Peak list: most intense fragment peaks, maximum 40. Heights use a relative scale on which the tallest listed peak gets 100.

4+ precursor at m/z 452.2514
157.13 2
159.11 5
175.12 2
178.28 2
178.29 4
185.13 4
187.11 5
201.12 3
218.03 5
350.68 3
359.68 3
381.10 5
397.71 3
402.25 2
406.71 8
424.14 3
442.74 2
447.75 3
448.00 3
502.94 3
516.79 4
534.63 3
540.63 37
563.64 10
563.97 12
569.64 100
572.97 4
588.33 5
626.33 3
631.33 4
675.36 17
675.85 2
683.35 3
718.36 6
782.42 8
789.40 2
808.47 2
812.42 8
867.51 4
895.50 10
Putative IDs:
- VSLRPGDGVIHSWLNR | 0.99
Calculated mass: 1804.9696 Da; Share of listed intensity explained: 68%; Bond coverage: 10 of 15; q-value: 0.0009; From protein: Aconitate hydratase B (acnB, P36683); Protein positions: 470-485; Observed mass: 1804.976 Da; Cleavage: one end was not made by the enzyme
Fragment matches:
ion	m/z
a2	159.11
y1	175.12
b2	187.11
int. SL	201.12
y6-H2O 2+	397.71
y3	402.25
y6 2+	406.71
prec-H2O 4+	447.75
prec-NH3 4+	448.00
y13 3+	502.94
y14 3+	540.63
y15 3+	569.64
y4	588.33
y5	675.36
y12 2+	675.85
b8	782.42
y6	812.42

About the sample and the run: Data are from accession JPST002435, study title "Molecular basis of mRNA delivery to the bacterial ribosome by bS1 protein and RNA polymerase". The sample was sourced from Escherichia coli. Conditions of this sample: fraction: peptide SEC fraction 11. Cleaved with trypsin. MS/MS on Orbitrap Fusion Lumos, fragmentation by HCD.